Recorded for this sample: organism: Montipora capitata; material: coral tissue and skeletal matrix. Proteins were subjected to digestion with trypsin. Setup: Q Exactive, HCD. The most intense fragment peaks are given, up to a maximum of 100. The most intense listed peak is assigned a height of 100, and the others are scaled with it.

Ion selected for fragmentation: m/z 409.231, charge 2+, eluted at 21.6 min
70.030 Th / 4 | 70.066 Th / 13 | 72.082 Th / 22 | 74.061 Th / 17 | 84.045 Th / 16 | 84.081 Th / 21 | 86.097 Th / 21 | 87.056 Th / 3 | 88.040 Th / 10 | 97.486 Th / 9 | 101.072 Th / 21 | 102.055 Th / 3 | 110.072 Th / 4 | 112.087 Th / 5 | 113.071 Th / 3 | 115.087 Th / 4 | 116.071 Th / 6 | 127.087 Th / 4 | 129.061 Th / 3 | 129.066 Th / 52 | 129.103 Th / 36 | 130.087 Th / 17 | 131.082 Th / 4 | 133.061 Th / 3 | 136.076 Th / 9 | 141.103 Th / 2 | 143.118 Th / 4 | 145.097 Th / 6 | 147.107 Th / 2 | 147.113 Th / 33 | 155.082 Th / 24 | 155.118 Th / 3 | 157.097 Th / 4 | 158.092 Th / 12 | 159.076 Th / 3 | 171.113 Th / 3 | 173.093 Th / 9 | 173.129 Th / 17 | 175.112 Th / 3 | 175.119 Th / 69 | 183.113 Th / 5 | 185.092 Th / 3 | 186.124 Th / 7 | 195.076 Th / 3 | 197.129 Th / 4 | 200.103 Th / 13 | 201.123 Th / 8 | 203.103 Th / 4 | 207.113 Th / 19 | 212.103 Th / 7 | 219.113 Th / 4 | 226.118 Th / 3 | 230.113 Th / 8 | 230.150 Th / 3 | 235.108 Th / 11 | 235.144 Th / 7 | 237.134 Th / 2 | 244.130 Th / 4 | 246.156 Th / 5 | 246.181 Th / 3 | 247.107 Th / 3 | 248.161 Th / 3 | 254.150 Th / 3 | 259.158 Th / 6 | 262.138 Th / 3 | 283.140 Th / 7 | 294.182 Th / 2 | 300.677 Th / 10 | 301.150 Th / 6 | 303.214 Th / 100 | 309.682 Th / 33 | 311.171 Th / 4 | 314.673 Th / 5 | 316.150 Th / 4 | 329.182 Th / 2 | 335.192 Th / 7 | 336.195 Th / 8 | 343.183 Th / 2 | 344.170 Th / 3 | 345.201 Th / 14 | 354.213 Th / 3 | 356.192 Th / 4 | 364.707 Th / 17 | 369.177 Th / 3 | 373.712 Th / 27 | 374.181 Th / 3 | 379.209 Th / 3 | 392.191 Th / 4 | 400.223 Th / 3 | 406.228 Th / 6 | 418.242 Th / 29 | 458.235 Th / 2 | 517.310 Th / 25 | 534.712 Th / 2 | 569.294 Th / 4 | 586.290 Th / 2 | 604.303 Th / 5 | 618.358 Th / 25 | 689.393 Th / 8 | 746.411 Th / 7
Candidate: AGATVDKR (confidence 0.99)
Mods: none
Elemental formula: C33H60N12O12
Share of listed intensity explained: 64%
Bonds covered: 7 of 7
Observed mass: 816.447 Da
Annotated peaks: y1 (175.12), y2 (303.21), y3 (418.24), y4 (517.31), y4++ (259.16), y5 (618.36), y5++ (309.68), y6 (689.39), y6++ (345.20), y7 (746.41), y7++ (373.71), b2 (129.07), b3 (200.10), b4 (301.15), b5 (400.22), y1-NH3 (158.09), y5-H2O++ (300.68), y6-H2O++ (336.20), y7-H2O++ (364.71), b4-H2O (283.14), a2 (101.07), internal AT-CO (145.10), internal AT-H2O (155.08), internal AT (173.09), internal TV-CO (173.13), internal TV-H2O (183.11), internal TV (201.12), internal GAT-H2O (212.10), internal GAT (230.11), internal DK (244.13), internal TVD (316.15), internal GATV (329.18), V immonium (72.08), T immonium (74.06), K-NH3 immonium (84.08), D immonium (88.04), R-NH3 immonium (112.09)